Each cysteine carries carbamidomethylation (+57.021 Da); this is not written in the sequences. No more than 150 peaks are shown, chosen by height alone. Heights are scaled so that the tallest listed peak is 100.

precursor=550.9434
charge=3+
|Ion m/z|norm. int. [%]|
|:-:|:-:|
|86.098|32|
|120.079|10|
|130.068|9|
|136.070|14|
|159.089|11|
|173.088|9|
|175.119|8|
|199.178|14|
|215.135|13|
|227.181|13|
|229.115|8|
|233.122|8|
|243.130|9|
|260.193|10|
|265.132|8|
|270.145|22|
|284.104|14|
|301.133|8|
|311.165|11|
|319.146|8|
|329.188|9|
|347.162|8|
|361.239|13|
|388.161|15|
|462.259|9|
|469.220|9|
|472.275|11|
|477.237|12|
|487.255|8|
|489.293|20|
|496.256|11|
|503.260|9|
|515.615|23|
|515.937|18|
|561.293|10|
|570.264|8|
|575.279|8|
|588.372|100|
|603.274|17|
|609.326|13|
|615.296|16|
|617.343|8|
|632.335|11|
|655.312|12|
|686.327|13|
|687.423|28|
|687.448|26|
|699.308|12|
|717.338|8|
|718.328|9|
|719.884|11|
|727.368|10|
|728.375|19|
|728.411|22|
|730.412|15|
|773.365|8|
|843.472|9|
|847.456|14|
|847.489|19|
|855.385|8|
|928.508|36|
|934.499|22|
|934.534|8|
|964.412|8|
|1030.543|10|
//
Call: SSLEWNSCVVQTLK
Est. probability: 0.99
Mass error: +0.0 ppm
Matched intensity: 37%
Backbone bonds with an ion: 8 of 13
Measured neutral mass: 1649.808 Da
Stretches of unproven order: S1-W5, L13-K14
Peak assignments: [(86.098, "imm. L/I"), (159.089, "imm. W"), (260.193, "y2"), (270.145, "b3-H2O"), (361.239, "y3"), (388.161, "internal-WNS"), (472.275, "y4-NH3"), (489.293, "y4"), (575.279, "a5"), (588.372, "y5"), (603.274, "b5"), (687.448, "y6"), (699.308, "b6-H2O"), (847.456, "y7"), (934.499, "y8"), (1030.543, "y9-H2O")]

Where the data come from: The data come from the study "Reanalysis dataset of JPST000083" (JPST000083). Organism: Homo sapiens. Digestion: trypsin. MS instrument: TripleTOF 5600.